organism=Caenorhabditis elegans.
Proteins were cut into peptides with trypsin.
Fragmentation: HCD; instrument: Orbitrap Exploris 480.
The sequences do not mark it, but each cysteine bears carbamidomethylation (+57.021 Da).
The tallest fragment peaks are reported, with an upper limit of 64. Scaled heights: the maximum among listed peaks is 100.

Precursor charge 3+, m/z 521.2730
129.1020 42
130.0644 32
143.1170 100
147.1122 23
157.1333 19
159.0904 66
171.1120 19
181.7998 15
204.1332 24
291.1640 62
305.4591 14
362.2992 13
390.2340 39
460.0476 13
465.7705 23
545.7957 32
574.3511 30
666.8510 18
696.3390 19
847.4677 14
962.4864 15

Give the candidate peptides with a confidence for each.
GLWDKDWSAIVSGK, very high

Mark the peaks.
y1-18 at 129.1020 | a2 at 143.1170 | y1 at 147.1122 | imm W at 159.0904 | b2 at 171.1120 | y2 at 204.1332 | y3 at 291.1640 | y4 at 390.2340 | y10^2 at 545.7957 | y6 at 574.3511 | y12^2 at 696.3390 | y8 at 847.4677 | y9 at 962.4864

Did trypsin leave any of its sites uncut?
Cleavage did not occur after K5; the total is 1.